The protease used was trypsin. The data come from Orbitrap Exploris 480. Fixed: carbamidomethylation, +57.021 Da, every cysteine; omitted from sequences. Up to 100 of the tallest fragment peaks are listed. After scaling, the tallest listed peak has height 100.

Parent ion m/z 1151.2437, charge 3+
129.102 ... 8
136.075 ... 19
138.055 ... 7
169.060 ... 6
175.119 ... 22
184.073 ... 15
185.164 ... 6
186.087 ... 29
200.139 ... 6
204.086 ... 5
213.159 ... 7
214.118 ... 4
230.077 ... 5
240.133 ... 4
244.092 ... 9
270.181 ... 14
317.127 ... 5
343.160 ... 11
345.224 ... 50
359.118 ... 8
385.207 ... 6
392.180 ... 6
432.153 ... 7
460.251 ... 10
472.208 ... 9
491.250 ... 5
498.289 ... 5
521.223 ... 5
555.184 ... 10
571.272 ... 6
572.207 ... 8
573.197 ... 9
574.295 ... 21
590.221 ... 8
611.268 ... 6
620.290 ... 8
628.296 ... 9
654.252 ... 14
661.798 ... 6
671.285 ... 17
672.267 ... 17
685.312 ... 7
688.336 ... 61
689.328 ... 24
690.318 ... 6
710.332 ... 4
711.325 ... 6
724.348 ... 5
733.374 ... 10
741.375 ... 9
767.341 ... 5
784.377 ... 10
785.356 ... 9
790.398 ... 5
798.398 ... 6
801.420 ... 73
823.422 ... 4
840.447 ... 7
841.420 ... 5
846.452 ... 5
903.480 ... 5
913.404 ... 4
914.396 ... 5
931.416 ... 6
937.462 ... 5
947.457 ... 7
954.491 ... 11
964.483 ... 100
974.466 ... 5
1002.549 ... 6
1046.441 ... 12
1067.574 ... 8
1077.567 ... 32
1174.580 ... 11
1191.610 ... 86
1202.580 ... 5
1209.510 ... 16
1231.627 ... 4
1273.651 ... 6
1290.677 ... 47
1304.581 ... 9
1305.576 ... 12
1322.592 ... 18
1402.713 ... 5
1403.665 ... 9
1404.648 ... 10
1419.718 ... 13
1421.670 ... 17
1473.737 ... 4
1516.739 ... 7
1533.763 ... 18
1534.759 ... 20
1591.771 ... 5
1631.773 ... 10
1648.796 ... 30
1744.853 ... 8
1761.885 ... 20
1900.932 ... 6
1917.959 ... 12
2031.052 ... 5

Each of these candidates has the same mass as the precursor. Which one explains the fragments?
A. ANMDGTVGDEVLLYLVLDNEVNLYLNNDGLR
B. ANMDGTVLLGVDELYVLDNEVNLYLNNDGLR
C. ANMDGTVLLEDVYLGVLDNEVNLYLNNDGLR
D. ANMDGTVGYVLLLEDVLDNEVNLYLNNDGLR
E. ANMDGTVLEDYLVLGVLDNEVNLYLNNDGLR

E fits best.

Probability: 99%
What each peak is: 136.075: Y immonium; 169.060: b2-17; 175.119: y1; 185.164: internal VL-28; 186.087: b2; 213.159: internal VL; 214.118: internal VN; 230.077: internal DN; 244.092: internal NE; 270.181: internal VLG; 317.127: b3; 343.160: internal LDN; 345.224: y3; 359.118: internal DNE; 385.207: internal GVLD; 392.180: internal DYL; 432.153: b4; 460.251: y4; 491.250: internal DYLV; 521.223: internal LEDY; 572.207: b6-18; 573.197: b6-17; 574.295: y5; 590.221: b6; 671.285: b7-18; 672.267: b7-17; 688.336: y6; 785.356: b8-17; 801.420: y7; 913.404: b9-18; 914.396: b9-17; 931.416: b9; 947.457: y8-17; 964.483: y8; 1046.441: b10; 1077.567: y9; 1174.580: y10-17; 1191.610: y10; 1209.510: b11; 1273.651: y11-17; 1290.677: y11; 1304.581: b12-18; 1305.576: b12-17; 1322.592: b12; 1403.665: b13-18; 1404.648: b13-17; 1419.718: y12; 1421.670: b13; 1473.737: y26-17^2; 1516.739: b14-18; 1533.763: y13; 1534.759: b14; 1591.771: b15; 1631.773: y14-17; 1648.796: y14; 1744.853: y15-17; 1761.885: y15; 1900.932: b18-18; 1917.959: y17; 2031.052: y18